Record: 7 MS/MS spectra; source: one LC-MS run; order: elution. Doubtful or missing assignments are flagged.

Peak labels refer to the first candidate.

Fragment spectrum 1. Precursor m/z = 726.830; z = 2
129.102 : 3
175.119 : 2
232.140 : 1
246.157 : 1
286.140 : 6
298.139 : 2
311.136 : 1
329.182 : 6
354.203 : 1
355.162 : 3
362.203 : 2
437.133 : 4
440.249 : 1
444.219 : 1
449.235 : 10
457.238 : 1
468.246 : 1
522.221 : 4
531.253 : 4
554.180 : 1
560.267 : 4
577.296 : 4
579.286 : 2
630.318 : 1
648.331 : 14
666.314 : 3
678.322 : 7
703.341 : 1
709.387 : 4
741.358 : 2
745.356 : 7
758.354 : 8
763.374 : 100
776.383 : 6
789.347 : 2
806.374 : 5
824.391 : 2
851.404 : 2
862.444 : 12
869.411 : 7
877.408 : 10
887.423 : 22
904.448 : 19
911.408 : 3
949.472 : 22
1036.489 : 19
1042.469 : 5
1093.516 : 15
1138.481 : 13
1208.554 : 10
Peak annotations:
y1+ 175.12
y2+ 246.16
y5+ 579.29
y6+ 666.31
y7+ 763.37
y8+ 862.44
y9+ 949.47
y10+ 1036.49
y11+ 1093.52
y12+ 1208.55
y7-H2O+ 745.36
Rank 1: GGEDGSSVPSGFEAR as its M+1 isotope [99%]
Calculated mass: 1450.6325 Da; Matched intensity: 50%; Residues whose order the peaks leave open: G1-E3, G11-E13

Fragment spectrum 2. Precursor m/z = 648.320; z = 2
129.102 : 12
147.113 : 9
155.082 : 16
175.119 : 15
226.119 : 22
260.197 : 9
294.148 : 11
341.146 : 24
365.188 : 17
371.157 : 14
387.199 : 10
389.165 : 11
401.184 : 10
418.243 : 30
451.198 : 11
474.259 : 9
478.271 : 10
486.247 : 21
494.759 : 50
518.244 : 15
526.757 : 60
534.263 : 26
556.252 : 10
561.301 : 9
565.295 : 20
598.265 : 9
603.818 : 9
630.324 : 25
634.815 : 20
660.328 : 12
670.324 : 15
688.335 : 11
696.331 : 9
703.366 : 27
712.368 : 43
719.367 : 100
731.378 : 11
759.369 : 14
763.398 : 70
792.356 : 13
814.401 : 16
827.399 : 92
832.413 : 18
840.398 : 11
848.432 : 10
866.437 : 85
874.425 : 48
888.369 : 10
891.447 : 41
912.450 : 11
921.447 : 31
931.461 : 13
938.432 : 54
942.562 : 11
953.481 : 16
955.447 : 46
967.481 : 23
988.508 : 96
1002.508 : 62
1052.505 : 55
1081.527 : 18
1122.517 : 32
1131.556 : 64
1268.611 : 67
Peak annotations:
y1+ 147.11
y2+ 294.15
y3+ 365.19
y4+ 478.27
y5+ 565.30
y6+ 712.37
y7+ 827.40
y8+ 955.45
y9+ 1052.51
y9++ 526.76
b9+ 931.46
b10+ 1002.51
y1-H2O+ 129.10
y7-CH4SO+ 763.40
y8-NH3+ 938.43
y9-CH4SO+ 988.51
y9-CH4SO++ 494.76
y9-NH3++ 518.24
b2-H2O+ 155.08
b3-H2O+ 226.12
int(PQD) 341.15
int(PQDFSL) 688.34
Rank 1: ATAPQDFSLAM(+15.99)K [99%]
Calculated mass: 1294.6227 Da; Matched intensity: 46%; Peptide ends: one end was not made by the enzyme; Residues whose order the peaks leave open: A1-A3

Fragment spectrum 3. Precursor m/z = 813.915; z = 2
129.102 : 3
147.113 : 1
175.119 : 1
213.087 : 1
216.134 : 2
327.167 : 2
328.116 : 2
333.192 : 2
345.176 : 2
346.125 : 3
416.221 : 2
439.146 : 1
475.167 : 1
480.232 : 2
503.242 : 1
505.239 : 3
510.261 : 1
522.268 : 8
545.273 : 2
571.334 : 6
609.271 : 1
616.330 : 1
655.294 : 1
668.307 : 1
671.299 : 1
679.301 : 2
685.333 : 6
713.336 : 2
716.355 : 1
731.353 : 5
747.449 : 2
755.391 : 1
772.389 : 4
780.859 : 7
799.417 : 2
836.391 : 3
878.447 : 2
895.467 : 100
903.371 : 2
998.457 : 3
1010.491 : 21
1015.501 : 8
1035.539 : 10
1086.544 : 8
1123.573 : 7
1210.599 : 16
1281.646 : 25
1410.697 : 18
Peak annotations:
y1+ 175.12
y4+ 522.27
y5+ 685.33
y7+ 895.47
y8+ 1010.49
y9+ 1123.57
y10+ 1210.60
y11+ 1281.65
y12+ 1410.70
b2+ 216.13
b3+ 345.18
b4+ 416.22
b5+ 503.24
b6+ 616.33
b7+ 731.35
y4-NH3+ 505.24
y5-NH3+ 668.31
y7-NH3+ 878.45
b3-H2O+ 327.17
b7-H2O+ 713.34
b10-H2O+ 1086.54
int(DP) 213.09
Rank 1: SKEASIDPIYPYSR as its M+1 isotope [99%]
Calculated mass: 1624.8097 Da; Matched intensity: 76%; Residues whose order the peaks leave open: S1-K2, P8-I9, P11-S13

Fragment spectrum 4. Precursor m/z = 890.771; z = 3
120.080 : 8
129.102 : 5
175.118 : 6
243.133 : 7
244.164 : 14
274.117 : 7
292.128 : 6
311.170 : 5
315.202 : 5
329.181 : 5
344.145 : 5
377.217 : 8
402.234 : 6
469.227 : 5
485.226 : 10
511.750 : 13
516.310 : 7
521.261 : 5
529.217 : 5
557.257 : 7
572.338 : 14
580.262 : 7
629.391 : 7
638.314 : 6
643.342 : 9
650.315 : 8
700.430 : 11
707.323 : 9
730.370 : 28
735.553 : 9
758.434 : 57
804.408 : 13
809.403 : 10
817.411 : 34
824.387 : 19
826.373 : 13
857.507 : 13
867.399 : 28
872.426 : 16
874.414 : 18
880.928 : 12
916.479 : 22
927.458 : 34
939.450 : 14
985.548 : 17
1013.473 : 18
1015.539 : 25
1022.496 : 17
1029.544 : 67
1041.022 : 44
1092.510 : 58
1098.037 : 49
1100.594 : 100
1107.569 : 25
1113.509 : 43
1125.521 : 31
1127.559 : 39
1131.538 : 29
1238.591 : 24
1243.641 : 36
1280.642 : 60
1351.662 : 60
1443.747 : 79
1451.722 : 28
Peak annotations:
y2+ 244.16
y3+ 315.20
y4+ 402.23
y6+ 572.34
y8+ 758.43
y9+ 857.51
y21++ 1041.02
y22++ 1098.04
b3+ 292.13
b11+ 1113.51
y1-H2O+ 129.10
b3-H2O+ 274.12
imm(F) 120.08
Rank 1: FSGLANSSIVDISADGEQVSVAVSAPK, carrying a sodium ion in place of a proton (+21.982 Da) at an undetermined site [40%]

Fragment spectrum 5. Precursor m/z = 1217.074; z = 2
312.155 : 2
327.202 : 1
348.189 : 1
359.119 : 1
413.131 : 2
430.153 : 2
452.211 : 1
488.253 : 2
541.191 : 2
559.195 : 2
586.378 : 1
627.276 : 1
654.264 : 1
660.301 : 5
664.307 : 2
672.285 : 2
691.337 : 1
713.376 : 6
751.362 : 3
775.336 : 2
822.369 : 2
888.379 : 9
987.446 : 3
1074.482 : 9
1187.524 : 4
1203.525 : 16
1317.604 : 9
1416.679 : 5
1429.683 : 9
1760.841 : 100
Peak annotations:
y4+ 488.25
y6+ 660.30
y8+ 888.38
y9+ 987.45
y10+ 1074.48
y11+ 1203.53
y13+ 1429.68
y16+ 1760.84
b5+ 559.20
b4-H2O+ 413.13
b6-H2O+ 654.26
int(SFL) 348.19
int(DDQ) 359.12
int(ADDQ) 430.15
Rank 1: EADDQLPSFLLESVNNGDQQGR as its M+1 isotope [90%]
Calculated mass: 2431.1252 Da; Matched intensity: 79%; Residues whose order the peaks leave open: E1-Q5, P7-F9, G17-D18, Q19-R22

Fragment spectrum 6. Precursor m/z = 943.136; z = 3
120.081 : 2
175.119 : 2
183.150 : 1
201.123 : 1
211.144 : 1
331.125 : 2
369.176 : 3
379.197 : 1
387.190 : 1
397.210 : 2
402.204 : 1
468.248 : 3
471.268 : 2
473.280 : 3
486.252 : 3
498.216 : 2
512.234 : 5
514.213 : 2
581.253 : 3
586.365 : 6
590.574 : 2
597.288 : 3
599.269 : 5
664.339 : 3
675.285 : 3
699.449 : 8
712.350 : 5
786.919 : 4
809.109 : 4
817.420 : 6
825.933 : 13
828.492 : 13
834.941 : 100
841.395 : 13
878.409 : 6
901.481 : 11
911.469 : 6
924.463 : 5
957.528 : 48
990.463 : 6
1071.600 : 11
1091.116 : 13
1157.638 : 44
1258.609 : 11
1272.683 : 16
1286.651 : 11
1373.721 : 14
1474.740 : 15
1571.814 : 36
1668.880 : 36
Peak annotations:
y1+ 175.12
y4+ 473.28
y5+ 586.37
y6+ 699.45
y7+ 828.49
y8+ 957.53
y10+ 1157.64
y11+ 1272.68
y12+ 1373.72
y14+ 1571.81
y15+ 1668.88
y15++ 834.94
b5+ 486.25
y15-H2O++ 825.93
b5-H2O+ 468.25
int(TV) 201.12
int(GDSA) 331.13
int(PPTTD) 512.23
int(PPTTDS) 599.27
Rank 1: VVEGTVEGDSANPPTTDSLEELLNLAR as its M+1 isotope [80%]; else VVEGTVEGDSAN(+0.98)PPTTDSLEELLNLAR [5%]
Deamidation and a 13C precursor both add about 1 Da.

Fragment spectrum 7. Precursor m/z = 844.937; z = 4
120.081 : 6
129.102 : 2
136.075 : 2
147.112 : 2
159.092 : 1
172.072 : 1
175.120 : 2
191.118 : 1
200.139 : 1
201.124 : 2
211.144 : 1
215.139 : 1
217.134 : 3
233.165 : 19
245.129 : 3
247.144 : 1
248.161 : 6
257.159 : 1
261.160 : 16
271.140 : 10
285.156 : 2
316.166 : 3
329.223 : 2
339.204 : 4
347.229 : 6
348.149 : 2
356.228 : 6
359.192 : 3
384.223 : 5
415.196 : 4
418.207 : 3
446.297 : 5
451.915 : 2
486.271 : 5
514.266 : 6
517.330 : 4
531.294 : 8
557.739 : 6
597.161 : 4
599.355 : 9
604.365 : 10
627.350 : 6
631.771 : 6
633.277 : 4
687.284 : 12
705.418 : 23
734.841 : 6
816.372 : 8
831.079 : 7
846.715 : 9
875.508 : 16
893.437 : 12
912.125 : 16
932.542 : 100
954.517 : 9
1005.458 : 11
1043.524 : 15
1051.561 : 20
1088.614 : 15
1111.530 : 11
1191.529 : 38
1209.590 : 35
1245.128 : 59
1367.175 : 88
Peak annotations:
y1+ 147.11
y2+ 248.16
y3+ 347.23
y4+ 446.30
y5+ 517.33
y6+ 604.37
y7+ 705.42
y9+ 875.51
y10+ 932.54
y12+ 1088.61
y23++ 1209.59
y24++ 1245.13
y26++ 1367.18
b2+ 261.16
b5+ 531.29
y1-H2O+ 129.10
y3-H2O+ 329.22
y4-NH3++ 215.14
b5-NH3+ 514.27
b6-NH3+ 627.35
a2+ 233.17
int(GN) 172.07
int(VT) 201.12
int(LP) 211.14
int(PF-CO) 217.13
int(PF) 245.13
int(FV) 247.14
int(VGN) 271.14
int(GNL) 285.16
int(PFA) 316.17
int(KET) 359.19
int(VGNL) 384.22
int(FVGN) 418.21
imm(F) 120.08
Rank 1: IFVGNLPFATTDEELKETFNGVGGLTSAVVTK, carrying a sodium ion in place of a proton (+21.982 Da) at an undetermined site [40%]

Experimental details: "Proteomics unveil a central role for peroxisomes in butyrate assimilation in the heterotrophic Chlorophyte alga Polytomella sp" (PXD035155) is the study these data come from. Sample: Polytomella sp. SAG 198.80. Experimental condition: strain: SAG 198.80; material: cells; medium: HAP medium with acetate (1 gC/L); time: exponential growth phase. Proteins were digested with trypsin. MS instrument: Q Exactive HF.